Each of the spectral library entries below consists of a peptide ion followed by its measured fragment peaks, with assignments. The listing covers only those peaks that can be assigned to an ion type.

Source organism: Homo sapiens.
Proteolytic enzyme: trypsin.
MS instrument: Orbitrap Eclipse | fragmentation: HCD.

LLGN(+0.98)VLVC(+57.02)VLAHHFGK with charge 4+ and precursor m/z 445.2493
110.071 = 29 Imm-H
133.043 = 22 Imm-C(cam)
187.107 = 16 y2-NH3
199.180 = 60 a2
227.175 = 30 b2
351.203 = 14 y3
356.852 = 14 y9+++
427.570 = 17 y11+++
454.759 = 25 y8++
470.299 = 21 a5
488.263 = 34 y4
498.294 = 37 b5
517.943 = 42 y14+++
534.775 = 100 y9++
584.309 = 76 y10++
611.378 = 26 b6
625.321 = 16 y5
640.851 = 40 y11++
696.357 = 25 y6
809.443 = 32 y7
Conf.: 95%

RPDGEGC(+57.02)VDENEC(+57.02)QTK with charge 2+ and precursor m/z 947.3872
129.102 = 26 y1-H2O
130.085 = 19 y1-NH3
133.042 = 18 Imm-C(cam)
147.112 = 21 y1
248.160 = 41 y2
254.160 = 47 b2
289.096 = 13 int C(+57.02)Q
352.162 = 14 b3-NH3
358.209 = 12 y3-H2O
359.193 = 20 y3-NH3
369.188 = 100 b3
536.250 = 27 y4
555.252 = 22 b5
612.273 = 13 b6
744.311 = 13 a7
772.307 = 29 b7
779.337 = 13 y6
843.379 = 26 a8
871.374 = 27 b8
908.379 = 22 y7
938.386 = 36 precursor-H2O++
938.882 = 80 precursor-NH3++
969.378 = 29 b9-NH3
986.403 = 82 b9
1115.444 = 29 b10
1229.490 = 23 b11
1330.536 = 17 a12
1358.533 = 35 b12
1525.592 = 19 y13
1640.617 = 13 y14
Conf.: 99%